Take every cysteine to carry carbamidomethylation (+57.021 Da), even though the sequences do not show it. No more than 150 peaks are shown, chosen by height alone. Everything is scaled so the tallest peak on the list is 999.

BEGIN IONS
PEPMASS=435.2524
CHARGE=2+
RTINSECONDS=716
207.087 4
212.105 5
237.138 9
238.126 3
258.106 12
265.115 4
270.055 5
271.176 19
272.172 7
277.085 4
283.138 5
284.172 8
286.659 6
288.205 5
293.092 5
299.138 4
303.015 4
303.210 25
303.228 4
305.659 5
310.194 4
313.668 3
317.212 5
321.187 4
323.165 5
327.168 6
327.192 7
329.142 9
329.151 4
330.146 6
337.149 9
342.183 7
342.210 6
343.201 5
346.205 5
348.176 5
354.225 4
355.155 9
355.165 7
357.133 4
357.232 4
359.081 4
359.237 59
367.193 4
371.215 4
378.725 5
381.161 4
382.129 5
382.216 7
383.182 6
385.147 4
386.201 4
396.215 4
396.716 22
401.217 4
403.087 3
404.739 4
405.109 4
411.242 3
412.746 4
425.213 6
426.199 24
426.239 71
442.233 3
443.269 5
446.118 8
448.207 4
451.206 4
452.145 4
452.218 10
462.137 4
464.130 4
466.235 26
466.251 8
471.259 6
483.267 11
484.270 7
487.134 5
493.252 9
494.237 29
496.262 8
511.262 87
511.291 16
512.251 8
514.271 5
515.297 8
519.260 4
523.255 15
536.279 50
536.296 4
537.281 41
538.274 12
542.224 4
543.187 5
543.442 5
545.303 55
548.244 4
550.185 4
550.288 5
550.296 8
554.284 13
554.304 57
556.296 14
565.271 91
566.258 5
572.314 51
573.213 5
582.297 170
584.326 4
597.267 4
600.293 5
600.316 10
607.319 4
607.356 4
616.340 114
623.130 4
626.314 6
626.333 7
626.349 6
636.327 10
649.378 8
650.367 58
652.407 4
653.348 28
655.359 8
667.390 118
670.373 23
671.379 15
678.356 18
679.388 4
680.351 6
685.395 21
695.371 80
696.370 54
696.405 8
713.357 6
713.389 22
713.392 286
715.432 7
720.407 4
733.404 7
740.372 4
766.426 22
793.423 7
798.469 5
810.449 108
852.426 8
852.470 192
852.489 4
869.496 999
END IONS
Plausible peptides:
* RPAGEAIR 99%
Precursor error: +2.7 ppm | Matched intensity: 56% | Bond coverage: 6 of 7 | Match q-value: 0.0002 | Organism: Caulobacter vibrioides
Annotated peaks: 258.106: internal AGE | 271.176: y2-17 | 283.138: b6-17^2+ | 288.205: y2 | 329.142: internal AGEA | 342.210: y3-17 | 354.225: a4 | 359.237: y3 | 382.216: b4 | 426.199: internal PAGEA | 471.259: y4-17 | 483.267: a5 | 484.270: a5 isotope | 493.252: b5-18 | 494.237: b5-17 | 511.262: b5 | 545.303: y5 | 554.304: a6 | 565.271: b6-17 | 582.297: b6 | 616.340: y6 | 678.356: b7-17 | 713.392: y7 | 869.496: parent

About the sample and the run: The sample was obtained from Caulobacter vibrioides NA1000. Recorded for this sample: strain: NA1000; material: whole cells. The peptides result from digestion with trypsin. MS/MS acquired on timsTOF Pro.